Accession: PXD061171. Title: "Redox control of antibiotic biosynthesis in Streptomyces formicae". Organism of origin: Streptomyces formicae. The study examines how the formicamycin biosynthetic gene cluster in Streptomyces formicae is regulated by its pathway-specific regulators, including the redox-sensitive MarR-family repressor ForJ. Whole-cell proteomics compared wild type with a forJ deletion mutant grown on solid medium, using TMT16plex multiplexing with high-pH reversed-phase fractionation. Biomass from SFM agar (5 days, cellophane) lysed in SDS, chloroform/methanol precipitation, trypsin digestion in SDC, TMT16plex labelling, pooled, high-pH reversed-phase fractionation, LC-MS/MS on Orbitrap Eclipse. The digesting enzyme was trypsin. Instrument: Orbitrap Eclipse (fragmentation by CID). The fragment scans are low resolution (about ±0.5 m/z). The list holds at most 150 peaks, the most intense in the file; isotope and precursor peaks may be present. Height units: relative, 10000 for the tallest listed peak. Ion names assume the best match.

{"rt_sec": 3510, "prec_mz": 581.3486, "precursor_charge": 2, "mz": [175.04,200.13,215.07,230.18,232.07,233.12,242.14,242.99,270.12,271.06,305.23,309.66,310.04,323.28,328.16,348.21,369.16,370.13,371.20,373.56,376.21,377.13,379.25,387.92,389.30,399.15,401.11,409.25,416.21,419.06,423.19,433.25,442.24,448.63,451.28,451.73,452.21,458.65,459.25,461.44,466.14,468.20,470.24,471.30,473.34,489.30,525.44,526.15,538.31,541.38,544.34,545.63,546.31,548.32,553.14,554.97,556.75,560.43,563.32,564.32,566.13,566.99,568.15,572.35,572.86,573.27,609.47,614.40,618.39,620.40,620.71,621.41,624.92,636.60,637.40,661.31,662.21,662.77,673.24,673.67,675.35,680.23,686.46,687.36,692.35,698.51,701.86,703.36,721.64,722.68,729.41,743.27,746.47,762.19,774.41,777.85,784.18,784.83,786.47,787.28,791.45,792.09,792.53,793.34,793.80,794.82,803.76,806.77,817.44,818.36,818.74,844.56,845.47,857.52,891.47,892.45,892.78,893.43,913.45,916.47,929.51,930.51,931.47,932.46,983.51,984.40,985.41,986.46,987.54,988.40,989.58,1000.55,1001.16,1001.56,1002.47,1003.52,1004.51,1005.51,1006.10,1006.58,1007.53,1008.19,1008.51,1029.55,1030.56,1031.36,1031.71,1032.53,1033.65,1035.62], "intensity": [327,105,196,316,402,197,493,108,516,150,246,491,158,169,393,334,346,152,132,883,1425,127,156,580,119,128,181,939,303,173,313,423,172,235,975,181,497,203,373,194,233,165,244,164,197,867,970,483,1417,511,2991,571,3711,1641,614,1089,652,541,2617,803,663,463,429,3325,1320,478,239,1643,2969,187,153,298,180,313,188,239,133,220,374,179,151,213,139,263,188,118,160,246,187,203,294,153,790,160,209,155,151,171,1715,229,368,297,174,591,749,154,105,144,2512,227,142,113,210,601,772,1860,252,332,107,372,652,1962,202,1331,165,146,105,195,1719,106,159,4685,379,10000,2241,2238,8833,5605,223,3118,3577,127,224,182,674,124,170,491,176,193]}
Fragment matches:
175.04 → y1 +R
232.07 → y2 +G
416.21 → y4 +AI
544.34 → y5 +Q
673.24 → y6 +E
786.47 → y7 +L
376.21 → b1 +[TMTpro]-A
489.30 → b2 +L
618.39 → b3 +E
746.47 → b4 +Q
817.44 → b5 +A
930.51 → b6 +I
987.54 → b7 +G
729.41 → b4-NH3
348.21 → a1
572.35 → precursor-H2O++
377.13 → b1 13C
787.28 → y7 13C
818.36 → b5 13C
931.47 → b6 13C
988.40 → b7 13C
Likeliest peptide: [TMTpro]-ALEQAIGR
Confidence: high
Alternative assignments: none
Modified residues: a TMTpro tag on the N-terminus
Formula: C44[13C]7H89N13[15N]2O15
Calculated mass: 1160.6838 Da
Share of listed intensity explained: 20%
Cleavages seen: 7 of 7
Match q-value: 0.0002
Protein match: L-cysteine desulfhydrase Cds1 (cds1, A0ABY3WN35)
Location: 289-296
Taxon: Streptomyces formicae
Neutral mass: 1160.683 Da